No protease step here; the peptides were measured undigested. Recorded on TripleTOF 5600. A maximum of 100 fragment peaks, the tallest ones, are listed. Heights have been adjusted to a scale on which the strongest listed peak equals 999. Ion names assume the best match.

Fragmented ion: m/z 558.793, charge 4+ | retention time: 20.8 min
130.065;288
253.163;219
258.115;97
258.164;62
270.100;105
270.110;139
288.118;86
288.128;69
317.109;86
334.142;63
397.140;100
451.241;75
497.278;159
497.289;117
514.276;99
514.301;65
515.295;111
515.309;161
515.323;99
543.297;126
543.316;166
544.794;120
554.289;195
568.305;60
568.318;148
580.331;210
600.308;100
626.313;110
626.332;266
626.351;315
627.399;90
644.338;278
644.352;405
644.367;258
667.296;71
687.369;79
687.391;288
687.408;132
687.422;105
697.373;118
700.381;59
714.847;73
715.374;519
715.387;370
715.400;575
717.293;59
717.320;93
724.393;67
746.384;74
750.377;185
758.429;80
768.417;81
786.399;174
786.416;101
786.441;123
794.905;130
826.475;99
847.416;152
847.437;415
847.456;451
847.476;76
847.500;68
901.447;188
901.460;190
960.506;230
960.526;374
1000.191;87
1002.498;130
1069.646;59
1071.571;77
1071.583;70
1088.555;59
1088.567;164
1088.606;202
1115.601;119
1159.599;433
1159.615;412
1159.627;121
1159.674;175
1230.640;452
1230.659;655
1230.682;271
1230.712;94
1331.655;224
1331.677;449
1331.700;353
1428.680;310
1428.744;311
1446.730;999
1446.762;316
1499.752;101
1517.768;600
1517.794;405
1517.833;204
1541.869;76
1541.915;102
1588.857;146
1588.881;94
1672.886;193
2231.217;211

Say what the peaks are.
334.142 = y(2) | 746.384 = y(5) | 847.437 = y(6) | 960.526 = y(7) | 1088.567 = y(8) | 544.794 = y(8)^2 | 1159.627 = y(9) | 1230.659 = y(10) | 1331.700 = y(11) | 1446.730 = y(12) | 1517.768 = y(13) | 794.905 = y(14)^2 | 543.297 = b(4) | 644.352 = b(5) | 715.387 = b(6) | 786.416 = b(7) | 901.447 = b(8) | 1002.498 = b(9) | 1071.571 = y(8)-NH3 | 1428.744 = y(12)-H2O | 1499.752 = y(13)-H2O | 750.377 = y(13)-H2O^2 | 786.399 = y(14)-NH3^2 | 253.163 = b(2)-NH3 | 626.332 = b(5)-H2O | 697.373 = b(6)-H2O | 768.417 = b(7)-H2O | 515.309 = a(4) | 687.391 = a(6) | 758.429 = a(7) | 554.289 = parent-H2O^4 | 270.110 = int. ADT-H2O | 288.118 = int. ADT

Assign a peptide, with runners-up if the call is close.
LRSWTAADTAAQITQRKWE, very high, 99%